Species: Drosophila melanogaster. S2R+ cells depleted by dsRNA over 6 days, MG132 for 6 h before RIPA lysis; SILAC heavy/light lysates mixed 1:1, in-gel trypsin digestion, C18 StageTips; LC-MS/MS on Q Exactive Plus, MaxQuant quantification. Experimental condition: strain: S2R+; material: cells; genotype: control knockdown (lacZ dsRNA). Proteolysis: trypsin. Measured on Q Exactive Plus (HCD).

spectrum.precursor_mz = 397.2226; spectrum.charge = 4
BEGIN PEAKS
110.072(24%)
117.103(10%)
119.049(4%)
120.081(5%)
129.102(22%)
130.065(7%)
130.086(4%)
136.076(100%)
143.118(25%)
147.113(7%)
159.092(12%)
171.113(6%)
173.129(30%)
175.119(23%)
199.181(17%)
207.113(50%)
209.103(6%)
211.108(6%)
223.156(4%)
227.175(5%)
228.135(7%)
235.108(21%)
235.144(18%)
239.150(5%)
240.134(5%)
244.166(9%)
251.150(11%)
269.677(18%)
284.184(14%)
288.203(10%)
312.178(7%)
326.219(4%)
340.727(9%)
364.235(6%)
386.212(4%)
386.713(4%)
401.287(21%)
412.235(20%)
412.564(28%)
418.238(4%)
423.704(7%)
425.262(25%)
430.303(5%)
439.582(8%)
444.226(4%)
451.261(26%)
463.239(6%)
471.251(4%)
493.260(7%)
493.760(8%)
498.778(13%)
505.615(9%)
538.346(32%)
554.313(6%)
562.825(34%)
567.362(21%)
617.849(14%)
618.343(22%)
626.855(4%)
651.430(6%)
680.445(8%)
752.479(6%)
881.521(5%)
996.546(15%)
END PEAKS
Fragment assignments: 175.12 -> y1; 288.20 -> y2; 401.29 -> y3; 538.35 -> y4; 269.68 -> y4^2; 651.43 -> y5; 326.22 -> y5^2; 752.48 -> y6; 881.52 -> y7; 996.55 -> y8; 498.78 -> y8^2; 562.83 -> y9^2; 626.86 -> y10^2; 418.24 -> y10^3; 451.26 -> y11^3; 505.62 -> y12^3; 235.11 -> b2; 554.31 -> y9-NH3^2; 617.85 -> y10-H2O^2; 618.34 -> y10-NH3^2; 444.23 -> b4-H2O; 207.11 -> a2; 199.18 -> internal IL-CO; 223.16 -> internal IH-CO; 227.18 -> internal IL; 228.14 -> internal VQ; 251.15 -> internal IH; 364.24 -> internal IHI; 110.07 -> imm. H; 136.08 -> imm. Y
Interpretation: AYVQKDETIHILR - 99%
Elemental formula: C71H116N20O21
Intensity explained: 59%
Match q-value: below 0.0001
Organism: Drosophila melanogaster
Order not shown by the fragments: none